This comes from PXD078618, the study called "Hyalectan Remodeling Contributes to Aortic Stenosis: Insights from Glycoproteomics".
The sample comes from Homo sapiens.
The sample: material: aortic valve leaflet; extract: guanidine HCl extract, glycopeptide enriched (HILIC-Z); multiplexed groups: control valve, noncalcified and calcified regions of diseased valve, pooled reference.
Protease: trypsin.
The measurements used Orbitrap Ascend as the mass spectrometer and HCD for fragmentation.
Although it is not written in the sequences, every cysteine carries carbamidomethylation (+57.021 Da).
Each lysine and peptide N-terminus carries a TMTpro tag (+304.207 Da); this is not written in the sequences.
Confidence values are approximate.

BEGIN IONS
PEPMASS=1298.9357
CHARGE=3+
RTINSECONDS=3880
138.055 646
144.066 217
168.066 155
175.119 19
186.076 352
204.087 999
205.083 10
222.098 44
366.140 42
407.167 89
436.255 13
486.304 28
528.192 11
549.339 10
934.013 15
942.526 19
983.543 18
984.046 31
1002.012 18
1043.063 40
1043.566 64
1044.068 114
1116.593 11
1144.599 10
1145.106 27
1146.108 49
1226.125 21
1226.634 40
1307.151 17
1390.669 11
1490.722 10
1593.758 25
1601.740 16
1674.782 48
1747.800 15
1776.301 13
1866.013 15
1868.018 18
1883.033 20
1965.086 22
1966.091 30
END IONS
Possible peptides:
1. MIENGSLSFLPTLR, glycosylated (about 2013 Da of glycan, composition uncertain): 90%
Peaks accounted for:
m/z 138.06: oxonium HexNAc fragment
m/z 144.07: oxonium HexNAc fragment
m/z 168.07: oxonium HexNAc-2H2O
m/z 175.12: y1
m/z 186.08: oxonium HexNAc-H2O
m/z 204.09: oxonium HexNAc
m/z 366.14: oxonium HexHexNAc
m/z 436.26: b1
m/z 486.30: y4
m/z 528.19: oxonium Hex2HexNAc
m/z 549.34: b2
m/z 1043.06: Y1^2+
m/z 1043.57: Y1^2+ 13C
m/z 1044.07: Y1^2+ 13C2
m/z 1144.60: Y2^2+
m/z 1145.11: Y2^2+ 13C